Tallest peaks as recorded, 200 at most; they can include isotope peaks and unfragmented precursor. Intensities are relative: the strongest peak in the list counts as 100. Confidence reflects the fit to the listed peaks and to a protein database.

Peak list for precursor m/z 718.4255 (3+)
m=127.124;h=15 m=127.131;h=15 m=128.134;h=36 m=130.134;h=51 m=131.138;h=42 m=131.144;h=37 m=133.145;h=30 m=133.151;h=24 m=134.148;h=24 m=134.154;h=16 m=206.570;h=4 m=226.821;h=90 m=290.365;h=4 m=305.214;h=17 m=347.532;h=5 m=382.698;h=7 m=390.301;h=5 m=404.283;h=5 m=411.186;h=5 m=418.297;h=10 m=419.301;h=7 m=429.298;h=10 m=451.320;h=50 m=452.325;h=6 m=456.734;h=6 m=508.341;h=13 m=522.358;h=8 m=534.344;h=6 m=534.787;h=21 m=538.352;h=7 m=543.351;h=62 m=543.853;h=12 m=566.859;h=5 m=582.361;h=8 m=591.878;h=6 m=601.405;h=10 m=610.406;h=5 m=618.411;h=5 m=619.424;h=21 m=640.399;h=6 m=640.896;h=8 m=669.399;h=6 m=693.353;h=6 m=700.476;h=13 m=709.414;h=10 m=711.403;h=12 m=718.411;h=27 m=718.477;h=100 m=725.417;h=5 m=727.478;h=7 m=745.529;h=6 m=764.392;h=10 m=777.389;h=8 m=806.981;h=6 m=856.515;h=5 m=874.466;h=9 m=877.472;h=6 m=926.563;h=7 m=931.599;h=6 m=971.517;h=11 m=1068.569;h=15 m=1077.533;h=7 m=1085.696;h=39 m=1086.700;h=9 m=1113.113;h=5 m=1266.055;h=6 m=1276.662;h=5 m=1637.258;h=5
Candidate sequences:
* [+304.2071]-RGLILIDPPYEMK[+304.2071], probability 0.99
PTMs: a TMTpro tag on the N-terminus and a TMTpro tag on K13
Chemical formula: C87[13C]14H167N19[15N]4O25S
Mass error: -1.3 ppm
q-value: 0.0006
Peak assignments: y1+ = 451.32, y2+ = 582.36, y3+ = 711.40, y4+ = 874.47, y5+ = 971.52, y6+ = 1068.57, y6++ = 534.79, b5++ = 429.30, b7+ = 1085.70, b7++ = 543.35, b8++ = 591.88, b9++ = 640.40, b4-NH3+ = 727.48, b7-H2O++ = 534.34, tag ion = 305.21, tag reporter = 127.12, tag reporter = 127.13, tag reporter = 128.13, tag reporter = 130.13, tag reporter = 131.14, tag reporter = 131.14, tag reporter = 133.15, tag reporter = 133.15, tag reporter = 134.15, tag reporter = 134.15, y1+ M+1 = 452.33, b7++ M+1 = 543.85, b9++ M+1 = 640.90, b7+ M+1 = 1086.70

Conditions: Proteins were digested with trypsin. Spectra from Orbitrap Fusion Lumos.